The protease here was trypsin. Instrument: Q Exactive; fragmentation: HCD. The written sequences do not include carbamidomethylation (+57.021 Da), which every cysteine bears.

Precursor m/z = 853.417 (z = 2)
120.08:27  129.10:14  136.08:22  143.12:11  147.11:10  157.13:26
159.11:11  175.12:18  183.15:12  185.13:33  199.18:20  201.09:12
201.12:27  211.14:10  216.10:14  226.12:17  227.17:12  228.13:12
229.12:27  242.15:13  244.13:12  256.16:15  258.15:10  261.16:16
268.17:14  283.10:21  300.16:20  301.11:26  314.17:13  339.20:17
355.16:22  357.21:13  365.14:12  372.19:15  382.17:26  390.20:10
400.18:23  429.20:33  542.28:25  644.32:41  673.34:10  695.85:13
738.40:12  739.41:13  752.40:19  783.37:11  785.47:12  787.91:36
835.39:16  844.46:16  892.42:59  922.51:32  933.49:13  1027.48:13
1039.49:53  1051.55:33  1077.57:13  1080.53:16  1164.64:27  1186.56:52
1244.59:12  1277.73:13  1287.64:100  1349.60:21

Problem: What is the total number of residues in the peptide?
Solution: A total of 15 residues.

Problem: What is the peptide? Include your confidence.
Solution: {"ALATYFFGSEEAMIR": "99%"}

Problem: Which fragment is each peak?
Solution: 892.42: y8, 1039.49: y9, 1186.56: y10, 185.13: b2, 120.08: imm. F, 157.13: a2, 136.08: imm. Y, 175.12: y1, 339.20: b4-H2O, 835.39: y7, 256.16: b3, 357.21: b4
Apparently also in the isolation window: DLAELIEHRPESLAL, charge 2, m/z 853.46; its peaks: 229.12: b2, 300.16: b3, 429.20: b4, 542.28: b5, 922.51: y8, 1051.55: y9, 1077.57: b9, 1164.64: y10, 1277.73: y11